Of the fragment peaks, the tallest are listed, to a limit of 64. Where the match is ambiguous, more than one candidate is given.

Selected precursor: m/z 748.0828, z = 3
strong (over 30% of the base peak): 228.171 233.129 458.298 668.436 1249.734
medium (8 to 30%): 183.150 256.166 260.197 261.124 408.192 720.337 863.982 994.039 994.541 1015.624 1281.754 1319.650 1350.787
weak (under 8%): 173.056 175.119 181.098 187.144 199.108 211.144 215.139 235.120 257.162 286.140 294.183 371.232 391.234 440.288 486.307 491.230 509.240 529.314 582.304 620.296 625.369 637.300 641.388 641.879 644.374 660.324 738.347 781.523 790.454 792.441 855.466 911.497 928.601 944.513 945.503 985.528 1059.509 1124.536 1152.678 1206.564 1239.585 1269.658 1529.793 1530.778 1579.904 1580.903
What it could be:
1) [Carbamidomethyl]-VVPYFTQTPHSFLPLPTIK - 0.65
Fragment ions:
- TP-H2O internal, 181.098
- LP-CO internal, 183.150
- TI-CO internal, 187.144
- TP internal, 199.108
- LP internal, 211.144
- TI internal, 215.139
- a2, 228.171
- PY-CO internal, 233.129
- PH internal, 235.120
- b2, 256.166
- y2, 260.197
- PY internal, 261.124
- PYF internal, 408.192
- y4-H2O, 440.288
- y4, 458.298
- PYFT internal, 509.240
- PHSFL internal, 582.304
- y11++, 625.369
- PYFTQ internal, 637.300
- y6, 668.436
- PYFTQT internal, 738.347
- y7, 781.523
- y14++, 790.454
- y15-NH3++, 855.466
- y15++, 863.982
- y8, 928.601
- y16++, 945.503
- y17-NH3++, 985.528
- y17++, 994.039
- y17++ iso1, 994.541
- y9, 1015.624
- y10, 1152.678
- y11, 1249.734
- y12, 1350.787
- y14, 1579.904
- y14 iso1, 1580.903

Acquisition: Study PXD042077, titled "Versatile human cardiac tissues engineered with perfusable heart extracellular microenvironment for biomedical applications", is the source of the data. The sample was prepared from Sus scrofa domesticus. Recorded for this sample: material: decellularized heart extracellular matrix hydrogel. Digestion: trypsin. Instrument used: Q Exactive HF. Fragmentation used: HCD.